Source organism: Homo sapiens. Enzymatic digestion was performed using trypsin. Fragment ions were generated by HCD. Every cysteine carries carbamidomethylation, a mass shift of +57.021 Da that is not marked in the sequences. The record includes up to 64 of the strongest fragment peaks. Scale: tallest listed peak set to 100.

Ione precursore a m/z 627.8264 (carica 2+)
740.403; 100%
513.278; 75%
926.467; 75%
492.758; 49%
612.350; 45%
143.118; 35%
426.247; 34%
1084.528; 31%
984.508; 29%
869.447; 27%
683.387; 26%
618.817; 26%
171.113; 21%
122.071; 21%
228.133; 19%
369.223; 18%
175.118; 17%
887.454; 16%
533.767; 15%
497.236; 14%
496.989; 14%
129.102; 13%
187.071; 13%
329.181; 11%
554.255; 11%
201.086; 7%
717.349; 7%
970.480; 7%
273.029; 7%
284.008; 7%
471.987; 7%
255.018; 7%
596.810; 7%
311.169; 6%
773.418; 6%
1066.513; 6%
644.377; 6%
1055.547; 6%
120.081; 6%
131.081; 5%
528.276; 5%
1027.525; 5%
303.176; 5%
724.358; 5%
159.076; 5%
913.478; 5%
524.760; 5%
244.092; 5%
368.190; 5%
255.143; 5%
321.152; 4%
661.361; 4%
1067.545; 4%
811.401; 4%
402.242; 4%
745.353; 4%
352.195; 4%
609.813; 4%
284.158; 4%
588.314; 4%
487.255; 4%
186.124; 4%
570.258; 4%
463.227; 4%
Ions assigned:
ion	m/z
y1	175.118
y3	369.223
y4	426.247
y5	513.278
y6	612.350
y7	683.387
y8	740.403
y9	869.447
y10	926.467
y11	1027.525
y12	1084.528
b2	171.113
b3	228.133
b4	329.181
y2-NH3	255.143
y3-NH3	352.195
y12-H2O	1066.513
y12-H2O++	533.767
b4-H2O	311.169
b5-H2O	368.190
b6-H2O	497.236
b7-H2O	554.255
b9-H2O	724.358
b10-H2O	811.401
a2	143.118
precursor-H2O++	618.817
internal GT-CO	131.081
internal GT	159.076
internal GQ[Deamidated]	187.071
internal GQ[Deamidated]G	244.092
Peptide: GLGTGQ[Deamidated]GAVSGPPR [0.99]
Modifications: deamidation on Q6; Elemental formula: C52H87N17O19; Theoretical neutral mass: 1253.6364 Da; Explained intensity: 70%; Bond coverage: 11 of 13; Taxon: Homo sapiens; Measured neutral mass: 1253.638 Da; Order taken from the database: G1-L2